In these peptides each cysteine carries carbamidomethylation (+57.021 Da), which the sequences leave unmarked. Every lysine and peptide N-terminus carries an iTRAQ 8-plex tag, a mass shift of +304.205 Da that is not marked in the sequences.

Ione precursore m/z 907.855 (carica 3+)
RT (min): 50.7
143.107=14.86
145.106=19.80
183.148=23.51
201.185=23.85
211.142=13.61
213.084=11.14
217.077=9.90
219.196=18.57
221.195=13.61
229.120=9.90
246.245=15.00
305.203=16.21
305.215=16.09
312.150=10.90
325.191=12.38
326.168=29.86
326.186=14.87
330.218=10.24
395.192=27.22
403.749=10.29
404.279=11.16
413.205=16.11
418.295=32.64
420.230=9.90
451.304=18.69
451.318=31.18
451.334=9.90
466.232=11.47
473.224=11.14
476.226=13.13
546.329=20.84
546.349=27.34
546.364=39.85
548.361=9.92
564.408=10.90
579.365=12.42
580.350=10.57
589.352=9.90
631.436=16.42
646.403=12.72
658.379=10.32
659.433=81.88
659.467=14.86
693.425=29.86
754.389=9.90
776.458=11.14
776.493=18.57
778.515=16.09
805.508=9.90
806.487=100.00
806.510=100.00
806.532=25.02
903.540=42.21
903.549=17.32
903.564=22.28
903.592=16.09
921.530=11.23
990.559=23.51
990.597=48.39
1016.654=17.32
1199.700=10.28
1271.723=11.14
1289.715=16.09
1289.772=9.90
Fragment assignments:
  305.215 whole tag
  326.168 internal PID
  403.749 y4^2+
  413.205 internal PIDS
  418.295 b1
  451.318 y1
  546.349 b2
  631.436 a3
  659.433 b3
  693.425 y3
  778.515 a4
  806.510 b4
  903.549 y5
  903.564 b5
  990.597 y6
  1016.654 b6
  1271.723 b9-H2O
  1289.715 b9
Putative peptide: IQIFPIDSAIDTISPLNQK
ID confidence: 0.99
Molecular formula: C110[13C]14H205N29[15N]2O36; Monoisotopic mass: 2720.5574 Da; Intensity explained: 41%; Cleavages seen: 12 of 18; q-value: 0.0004; From protein: Protein phosphatase 1 regulatory subunit 21 (PPP1R21, A0ABI7X8P7); Residues the ladder does not order: D7-A9, I10-I13, N17-Q18

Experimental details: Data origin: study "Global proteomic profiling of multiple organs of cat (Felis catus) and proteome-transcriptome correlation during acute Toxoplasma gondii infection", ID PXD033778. The sample was sourced from Felis catus. Sample conditions: time: 7 days post-infection. Proteins were cut into peptides with trypsin. For these measurements the instrument was TripleTOF 5600.